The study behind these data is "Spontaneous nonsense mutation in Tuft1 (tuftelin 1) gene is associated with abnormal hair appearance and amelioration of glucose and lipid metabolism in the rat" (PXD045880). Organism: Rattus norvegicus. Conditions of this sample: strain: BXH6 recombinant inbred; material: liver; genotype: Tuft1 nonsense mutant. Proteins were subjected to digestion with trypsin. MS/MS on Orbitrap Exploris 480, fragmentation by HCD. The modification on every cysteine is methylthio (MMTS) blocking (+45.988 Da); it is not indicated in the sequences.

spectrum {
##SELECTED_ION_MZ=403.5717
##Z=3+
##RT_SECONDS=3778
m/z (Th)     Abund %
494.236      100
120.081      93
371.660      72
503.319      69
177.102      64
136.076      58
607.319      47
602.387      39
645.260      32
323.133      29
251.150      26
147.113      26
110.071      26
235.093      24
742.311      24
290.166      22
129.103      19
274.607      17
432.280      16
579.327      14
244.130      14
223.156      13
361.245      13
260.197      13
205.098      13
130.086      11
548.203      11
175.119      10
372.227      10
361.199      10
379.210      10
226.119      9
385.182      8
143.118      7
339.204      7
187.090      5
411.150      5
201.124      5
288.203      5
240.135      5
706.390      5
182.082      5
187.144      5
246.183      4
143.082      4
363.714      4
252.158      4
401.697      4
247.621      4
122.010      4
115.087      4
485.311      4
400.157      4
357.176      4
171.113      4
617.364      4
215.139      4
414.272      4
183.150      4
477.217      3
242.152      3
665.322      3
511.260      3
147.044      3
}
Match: HIQDIVAATLK
Match confidence: 99%
Modifications: none | Elemental formula: C54H93N15O16 | Error: +0.7 ppm | Share of listed intensity explained: 48% | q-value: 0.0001 | From protein: Aldehyde oxidase 1 (Aox1, Q9Z0U5) | Protein positions: 775-785 | Neutral mass: 1207.693 Da | Order taken from the database: H1-I2
Interpreted peaks:
mz,ion
494.236,b4
503.319,y5
607.319,b5
602.387,y6
251.150,b2
147.113,y1
110.071,imm. H
129.103,y1-18
432.280,y4
579.327,a5
244.130,internal-AAT
223.156,a2
361.245,y3
260.197,y2
130.086,y1-17
361.199,b3-18
379.210,b3
226.119,internal-AAT-18
143.118,internal-VA-28
706.390,b6
187.144,internal-TL-28
143.082,internal-AA
247.621,b4^2
115.087,internal-AA-28
485.311,y5-18
357.176,internal-IQD
171.113,internal-VA
215.139,internal-TL
414.272,y4-18
242.152,internal-IQ